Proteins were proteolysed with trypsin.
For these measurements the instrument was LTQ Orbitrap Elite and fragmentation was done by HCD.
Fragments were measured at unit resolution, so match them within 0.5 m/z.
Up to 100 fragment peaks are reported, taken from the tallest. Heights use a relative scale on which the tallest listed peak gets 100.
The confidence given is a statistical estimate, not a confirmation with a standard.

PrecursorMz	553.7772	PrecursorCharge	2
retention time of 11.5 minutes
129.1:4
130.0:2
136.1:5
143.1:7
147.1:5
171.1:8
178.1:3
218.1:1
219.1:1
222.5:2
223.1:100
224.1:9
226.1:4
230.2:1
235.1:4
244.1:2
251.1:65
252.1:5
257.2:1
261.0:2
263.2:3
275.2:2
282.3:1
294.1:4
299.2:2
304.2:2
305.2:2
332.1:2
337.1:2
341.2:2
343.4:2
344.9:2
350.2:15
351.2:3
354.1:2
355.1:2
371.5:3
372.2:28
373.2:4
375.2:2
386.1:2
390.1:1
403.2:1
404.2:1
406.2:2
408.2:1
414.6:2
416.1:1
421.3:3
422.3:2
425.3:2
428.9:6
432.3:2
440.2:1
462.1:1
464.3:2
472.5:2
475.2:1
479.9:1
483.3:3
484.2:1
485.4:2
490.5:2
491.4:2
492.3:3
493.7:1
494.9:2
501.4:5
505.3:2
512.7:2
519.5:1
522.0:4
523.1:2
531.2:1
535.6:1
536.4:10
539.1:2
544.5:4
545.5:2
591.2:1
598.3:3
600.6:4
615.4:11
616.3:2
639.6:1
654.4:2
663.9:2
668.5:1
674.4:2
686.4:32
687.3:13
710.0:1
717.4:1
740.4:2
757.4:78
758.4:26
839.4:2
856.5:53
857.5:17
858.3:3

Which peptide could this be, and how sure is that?
#1 SYVAANEPQK	99%

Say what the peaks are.
- y1-18, 129.1
- imm. Y, 136.1
- y1, 147.1
- a2, 223.1
- b2, 251.1
- b3, 350.2
- b3+i, 351.2
- y3, 372.2
- y3+i, 373.2
- b4, 421.3
- a5, 464.3
- y4-18, 483.3
- b5, 492.3
- y4, 501.4
- y5-17, 598.3
- y5, 615.4
- y5+i, 616.3
- y6, 686.4
- y6+i, 687.3
- y7, 757.4
- y7+i, 758.4
- y8, 856.5
- y8+i, 857.5

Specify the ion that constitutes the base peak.
The annotation at m/z 223.1 is a2, which stands for the first 2 residues (SY), charge 1+, minus CO.

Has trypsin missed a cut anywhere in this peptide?
There are none.

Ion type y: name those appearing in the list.
y1, y3, y4, y5, y6, y7 and y8.